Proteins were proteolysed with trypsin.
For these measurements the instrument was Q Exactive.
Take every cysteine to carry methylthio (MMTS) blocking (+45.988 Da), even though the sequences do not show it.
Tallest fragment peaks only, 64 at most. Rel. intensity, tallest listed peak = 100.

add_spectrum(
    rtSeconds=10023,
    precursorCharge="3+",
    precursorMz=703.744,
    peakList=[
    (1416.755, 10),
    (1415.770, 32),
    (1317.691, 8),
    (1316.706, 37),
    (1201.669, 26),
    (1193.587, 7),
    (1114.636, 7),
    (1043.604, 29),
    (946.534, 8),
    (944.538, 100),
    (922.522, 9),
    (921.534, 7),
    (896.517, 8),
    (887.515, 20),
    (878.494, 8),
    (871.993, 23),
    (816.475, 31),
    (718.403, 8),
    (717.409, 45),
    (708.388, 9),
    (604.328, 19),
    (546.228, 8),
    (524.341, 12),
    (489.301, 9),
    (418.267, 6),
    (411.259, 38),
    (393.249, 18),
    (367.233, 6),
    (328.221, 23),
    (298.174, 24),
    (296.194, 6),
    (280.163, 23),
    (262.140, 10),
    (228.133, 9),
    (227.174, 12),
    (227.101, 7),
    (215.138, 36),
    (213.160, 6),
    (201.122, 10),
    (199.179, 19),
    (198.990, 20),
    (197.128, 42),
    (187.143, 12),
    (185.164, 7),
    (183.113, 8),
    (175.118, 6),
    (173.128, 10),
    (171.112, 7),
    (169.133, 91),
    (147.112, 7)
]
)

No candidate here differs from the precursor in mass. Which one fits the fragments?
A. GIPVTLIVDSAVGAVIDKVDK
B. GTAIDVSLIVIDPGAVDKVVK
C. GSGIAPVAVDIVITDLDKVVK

A, GIPVTLIVDSAVGAVIDKVDK.

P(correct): 0.99
Peaks accounted for: {"147.112": "y1", "169.133": "int PV-CO", "171.112": "b2", "173.128": "int VT-CO", "183.113": "int VT-H2O", "185.164": "int IV-CO", "187.143": "int TL-CO", "197.128": "int PV", "199.179": "int LI-CO", "201.122": "int VT", "213.160": "int IV", "215.138": "int TL", "227.174": "int LI", "228.133": "int AVG", "262.140": "y2", "280.163": "int PVT-H2O", "298.174": "int PVT", "328.221": "int TLI", "367.233": "b4", "411.259": "int IPVT", "489.301": "y4", "524.341": "int PVTLI", "604.328": "y5", "708.388": "y14 2+", "717.409": "y6", "816.475": "y7", "871.993": "y17 2+", "887.515": "y8", "921.534": "y18 2+", "944.538": "y9", "1043.604": "y10", "1114.636": "y11", "1201.669": "y12", "1316.706": "y13", "1415.770": "y14"}